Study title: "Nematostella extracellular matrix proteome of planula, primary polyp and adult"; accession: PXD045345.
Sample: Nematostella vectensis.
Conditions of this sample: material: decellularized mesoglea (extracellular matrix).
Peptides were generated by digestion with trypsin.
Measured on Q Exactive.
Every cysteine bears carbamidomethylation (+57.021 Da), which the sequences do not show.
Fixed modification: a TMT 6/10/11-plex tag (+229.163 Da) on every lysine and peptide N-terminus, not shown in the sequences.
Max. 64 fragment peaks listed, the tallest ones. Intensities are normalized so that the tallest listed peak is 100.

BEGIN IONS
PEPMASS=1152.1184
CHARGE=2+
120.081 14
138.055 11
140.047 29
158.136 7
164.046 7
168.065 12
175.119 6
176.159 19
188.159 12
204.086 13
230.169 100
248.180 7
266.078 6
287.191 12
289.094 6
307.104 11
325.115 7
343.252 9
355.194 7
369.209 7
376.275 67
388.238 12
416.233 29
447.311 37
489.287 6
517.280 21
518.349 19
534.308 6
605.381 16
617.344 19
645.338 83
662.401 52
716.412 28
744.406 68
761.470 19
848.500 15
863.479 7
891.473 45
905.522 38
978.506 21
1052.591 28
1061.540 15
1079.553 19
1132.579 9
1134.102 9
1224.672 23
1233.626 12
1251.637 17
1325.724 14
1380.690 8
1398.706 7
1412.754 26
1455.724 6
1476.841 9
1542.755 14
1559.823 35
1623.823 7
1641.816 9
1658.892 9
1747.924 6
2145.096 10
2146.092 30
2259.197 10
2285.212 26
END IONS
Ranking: {"GETQVFSTATFGSVGSAAK": "secure"}
PTMs: only the fixed ones; Molecular formula: C96[13C]8H165N23[15N]2O33; Monoisotopic mass: 2302.2211 Da; Error: +0.5 ppm; Bonds covered: 17 of 18; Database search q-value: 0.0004; Protein match: polyribonucleotide nucleotidyltransferase (NEMVEDRAFT_v1g30443, A7RP27); Neutral mass: 2302.222 Da
Annotation: 120.081 imm F; 230.169 whole tag; 287.191 b1; 376.275 y1; 388.238 a2; 416.233 b2; 447.311 y2; 489.287 a3; 517.280 b3; 518.349 y3; 605.381 y4; 617.344 a4; 645.338 b4; 662.401 y5; 716.412 a5; 744.406 b5; 761.470 y6; 848.500 y7; 863.479 a6; 891.473 b6; 905.522 y8; 978.506 b7; 1052.591 y9; 1061.540 b8-H2O; 1079.553 b8; 1132.579 b9-H2O; 1224.672 y11; 1233.626 b10-H2O; 1251.637 b10; 1325.724 y12; 1380.690 b11-H2O; 1398.706 b11; 1412.754 y13; 1455.724 b12; 1542.755 b13; 1559.823 y14; 1623.823 b14-H2O; 1641.816 b14; 1658.892 y15